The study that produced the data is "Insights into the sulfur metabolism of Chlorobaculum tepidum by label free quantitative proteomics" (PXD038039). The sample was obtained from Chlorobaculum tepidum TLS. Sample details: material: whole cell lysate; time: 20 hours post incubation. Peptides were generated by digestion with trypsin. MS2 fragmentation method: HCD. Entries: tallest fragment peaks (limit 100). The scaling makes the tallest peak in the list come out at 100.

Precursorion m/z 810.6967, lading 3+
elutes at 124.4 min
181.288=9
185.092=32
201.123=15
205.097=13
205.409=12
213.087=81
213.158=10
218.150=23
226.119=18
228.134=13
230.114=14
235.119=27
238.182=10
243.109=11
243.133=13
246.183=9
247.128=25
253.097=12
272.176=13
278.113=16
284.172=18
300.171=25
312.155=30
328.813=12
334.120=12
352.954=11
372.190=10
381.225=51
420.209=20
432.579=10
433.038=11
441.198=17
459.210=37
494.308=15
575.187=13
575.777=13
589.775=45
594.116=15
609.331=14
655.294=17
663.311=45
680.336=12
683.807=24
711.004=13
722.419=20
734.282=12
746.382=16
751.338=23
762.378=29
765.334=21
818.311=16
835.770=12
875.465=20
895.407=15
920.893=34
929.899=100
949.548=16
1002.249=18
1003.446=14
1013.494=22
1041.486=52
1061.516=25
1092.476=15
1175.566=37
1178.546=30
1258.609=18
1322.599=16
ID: EREPEGETIHMGYVDDIPDVE, 90%
Mods: none; Error: -0.4 ppm; Explained intensity: 33%; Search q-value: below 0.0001; From protein: Uncharacterized protein (CT1429, Q8KCJ2); Residues: 149-169; Taxon: Chlorobaculum tepidum; Observed mass: 2429.068 Da
Assigned peaks: y2 247.128, int PDV 312.155, y4-H2O 441.198, y4 459.210, b10++ 589.775, b11++ 655.294, b12++ 683.807, b13++ 765.334, y16++ 895.407, b16-H2O++ 920.893, b16++ 929.899, a9 1013.494, b9 1041.486, b19++ 1092.476, b10 1178.546
Likely interfering peptide: IWM[+15.9949]NGELVGWSDAK (2+, m/z 811.39): y2 218.150, b2 300.171, y4 420.209, y6 663.311, y7 762.378, y8 875.465, y11 1175.566, y12 1322.599